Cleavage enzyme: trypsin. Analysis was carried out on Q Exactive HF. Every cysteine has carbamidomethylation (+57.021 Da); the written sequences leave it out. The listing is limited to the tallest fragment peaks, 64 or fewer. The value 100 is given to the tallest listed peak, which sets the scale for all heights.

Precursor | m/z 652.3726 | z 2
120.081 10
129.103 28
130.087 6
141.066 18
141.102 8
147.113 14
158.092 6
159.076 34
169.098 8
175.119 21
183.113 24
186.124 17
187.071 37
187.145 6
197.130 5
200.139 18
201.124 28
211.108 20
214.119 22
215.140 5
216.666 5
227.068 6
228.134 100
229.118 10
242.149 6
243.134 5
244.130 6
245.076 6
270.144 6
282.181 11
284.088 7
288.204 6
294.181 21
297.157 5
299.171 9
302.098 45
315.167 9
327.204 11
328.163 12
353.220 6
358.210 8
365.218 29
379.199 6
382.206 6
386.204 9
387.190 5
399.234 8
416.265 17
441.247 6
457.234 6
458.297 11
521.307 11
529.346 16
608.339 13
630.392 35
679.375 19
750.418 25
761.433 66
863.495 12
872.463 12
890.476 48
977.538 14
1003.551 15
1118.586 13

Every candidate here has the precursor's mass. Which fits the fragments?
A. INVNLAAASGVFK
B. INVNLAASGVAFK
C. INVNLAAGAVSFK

Choice B (INVNLAASGVAFK).

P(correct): 0.99
Matched peaks: imm F at 120.081 | y1-H2O at 129.103 | y1-NH3 at 130.087 | y1 at 147.113 | a2 at 200.139 | b2-NH3 at 211.108 | b2 at 228.134 | int(SGV) at 244.130 | y2 at 294.181 | int(NLA) at 299.171 | int(ASGV) at 315.167 | b3 at 327.204 | int(NVN) at 328.163 | y3 at 365.218 | b4 at 441.247 | y5 at 521.307 | y6 at 608.339 | y7 at 679.375 | y8 at 750.418 | y9 at 863.495 | y10 at 977.538
Likely also present: GEDLEMTIQLR, 2+, precursor 652.83. Ions: y1 at 175.119 | b2 at 187.071 | y2 at 288.204 | b3 at 302.098 | y3 at 416.265 | y4 at 529.346 | y5 at 630.392 | y6 at 761.433 | y7 at 890.476 | y9 at 1118.586